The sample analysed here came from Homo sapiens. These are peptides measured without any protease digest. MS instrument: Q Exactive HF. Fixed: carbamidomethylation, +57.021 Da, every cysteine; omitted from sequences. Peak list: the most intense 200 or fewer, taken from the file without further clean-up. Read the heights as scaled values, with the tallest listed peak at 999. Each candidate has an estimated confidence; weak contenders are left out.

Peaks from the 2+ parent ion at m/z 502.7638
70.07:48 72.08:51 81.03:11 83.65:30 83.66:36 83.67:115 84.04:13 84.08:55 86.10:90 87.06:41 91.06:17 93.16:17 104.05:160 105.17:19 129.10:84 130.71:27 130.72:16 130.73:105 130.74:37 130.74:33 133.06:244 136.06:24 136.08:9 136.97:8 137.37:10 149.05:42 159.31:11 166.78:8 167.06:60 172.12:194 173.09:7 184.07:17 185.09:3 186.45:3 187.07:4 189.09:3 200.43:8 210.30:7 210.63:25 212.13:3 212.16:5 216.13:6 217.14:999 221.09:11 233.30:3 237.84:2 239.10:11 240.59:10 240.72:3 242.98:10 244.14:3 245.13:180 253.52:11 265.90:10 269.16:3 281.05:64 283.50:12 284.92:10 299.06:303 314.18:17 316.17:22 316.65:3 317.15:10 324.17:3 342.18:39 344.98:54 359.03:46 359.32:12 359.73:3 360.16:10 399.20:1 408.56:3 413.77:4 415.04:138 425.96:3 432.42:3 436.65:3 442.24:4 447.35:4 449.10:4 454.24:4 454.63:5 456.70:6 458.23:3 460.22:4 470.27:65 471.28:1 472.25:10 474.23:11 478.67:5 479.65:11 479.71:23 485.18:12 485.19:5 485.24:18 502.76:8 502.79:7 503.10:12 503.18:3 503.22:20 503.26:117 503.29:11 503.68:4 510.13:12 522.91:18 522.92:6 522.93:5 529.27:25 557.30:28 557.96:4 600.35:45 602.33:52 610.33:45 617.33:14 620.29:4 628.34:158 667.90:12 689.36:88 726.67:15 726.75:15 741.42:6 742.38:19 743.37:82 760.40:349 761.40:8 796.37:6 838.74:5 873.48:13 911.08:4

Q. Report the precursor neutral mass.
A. 1003.513 Da, where the mass equals 2 times (m/z − 1.00728).

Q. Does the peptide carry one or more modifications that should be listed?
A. No modification to report.

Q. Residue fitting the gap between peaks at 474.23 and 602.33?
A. A difference of 128.10 is observed; it matches lysine (K), residue mass 128.09.

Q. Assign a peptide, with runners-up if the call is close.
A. MIASKGQGVN
Chance of being right: 99%

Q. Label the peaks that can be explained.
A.
72.08,V immonium
84.04,Q-NH3 immonium
84.08,K-NH3 immonium
86.10,L/I immonium
87.06,N immonium
104.05,M immonium
133.06,y1
216.13,internal-SK
217.14,a2
245.13,b2
314.18,internal-KGQ
316.17,b3
342.18,internal-GQGV
474.23,y5
602.33,y6
689.36,y7
742.38,y8-H2O
743.37,y8-NH3
760.40,y8
761.40,y8 isotope
873.48,y9

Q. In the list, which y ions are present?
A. y1, y5, y6, y7, y8 and y9.